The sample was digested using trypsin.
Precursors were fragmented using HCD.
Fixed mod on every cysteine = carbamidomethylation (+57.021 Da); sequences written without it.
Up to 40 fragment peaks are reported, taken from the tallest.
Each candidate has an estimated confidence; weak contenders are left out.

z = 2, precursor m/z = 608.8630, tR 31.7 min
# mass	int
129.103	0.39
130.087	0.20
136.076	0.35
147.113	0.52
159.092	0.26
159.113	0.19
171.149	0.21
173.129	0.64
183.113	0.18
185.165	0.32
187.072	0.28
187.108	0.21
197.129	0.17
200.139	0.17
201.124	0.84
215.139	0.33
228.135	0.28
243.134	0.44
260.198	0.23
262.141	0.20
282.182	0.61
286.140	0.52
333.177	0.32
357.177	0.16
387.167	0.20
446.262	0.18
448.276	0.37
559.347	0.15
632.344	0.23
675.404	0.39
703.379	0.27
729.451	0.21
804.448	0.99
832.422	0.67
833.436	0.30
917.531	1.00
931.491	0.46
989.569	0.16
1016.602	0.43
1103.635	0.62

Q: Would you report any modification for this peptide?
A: No modifications to list.

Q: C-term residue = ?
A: Lysine, i.e. K.

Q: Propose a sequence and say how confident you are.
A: ISVIENLSITK
Est. probability: 98%
Not ruled out: -

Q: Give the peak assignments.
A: 129.103 -> y1-H2O+ | 130.087 -> y1-NH3+ | 147.113 -> y1+ | 159.113 -> int. SV-CO | 173.129 -> a2+ | 183.113 -> b2-H2O+ | 187.108 -> int. SV | 197.129 -> int. IT-H2O | 200.139 -> int. NL-CO | 201.124 -> b2+ | 215.139 -> int. IT | 228.135 -> int. NL | 243.134 -> int. IE | 282.182 -> b3-H2O+ | 357.177 -> int. IEN | 448.276 -> y4+ | 675.404 -> y6+ | 804.448 -> y7+ | 917.531 -> y8+ | 1016.602 -> y9+ | 1103.635 -> y10+

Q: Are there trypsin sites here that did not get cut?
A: Missed sites: 0.

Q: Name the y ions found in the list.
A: y1, y4, y6, y7, y8, y9 and y10.

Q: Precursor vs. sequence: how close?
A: The theoretical m/z is 608.8610, which gives an error of +3.3 ppm.